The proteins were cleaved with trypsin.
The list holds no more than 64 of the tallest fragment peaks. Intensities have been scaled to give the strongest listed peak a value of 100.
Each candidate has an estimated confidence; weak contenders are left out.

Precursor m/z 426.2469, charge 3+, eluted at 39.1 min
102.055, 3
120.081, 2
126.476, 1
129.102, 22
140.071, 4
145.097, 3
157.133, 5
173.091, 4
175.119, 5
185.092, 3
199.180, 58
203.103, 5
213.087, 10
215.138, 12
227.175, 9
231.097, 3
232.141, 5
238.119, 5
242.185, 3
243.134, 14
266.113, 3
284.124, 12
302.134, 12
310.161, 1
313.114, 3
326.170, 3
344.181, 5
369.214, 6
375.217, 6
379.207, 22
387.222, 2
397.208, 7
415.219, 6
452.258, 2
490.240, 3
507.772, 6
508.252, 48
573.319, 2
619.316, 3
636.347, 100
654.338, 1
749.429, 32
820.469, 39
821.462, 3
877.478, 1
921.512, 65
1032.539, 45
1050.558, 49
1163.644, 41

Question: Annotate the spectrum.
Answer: y1 175.119; y2 232.141; y3 379.207; y4 508.252; y5 636.347; y6 749.429; y6²⁺ 375.217; y7 820.469; y8 921.512; y9 1050.558; y10 1163.644; b2 227.175; y4-H2O 490.240; y5-NH3 619.316; y5-NH3²⁺ 310.161; y8-H2O²⁺ 452.258; y9-H2O 1032.539; y10-H2O²⁺ 573.319; a2 199.180; int TA-CO 145.097; int TA 173.091; int ET-CO 203.103; int ET-H2O 213.087; int IE-CO 215.138; int ET 231.097; int IK 242.185; int IE 243.134; int ETA-H2O 284.124; int ETA 302.134; int IET-H2O 326.170; int IET 344.181; int IETA 415.219; E immonium 102.055; F immonium 120.081

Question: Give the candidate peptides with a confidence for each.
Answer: {"IIETAIKEFGR": "very high, 99%"}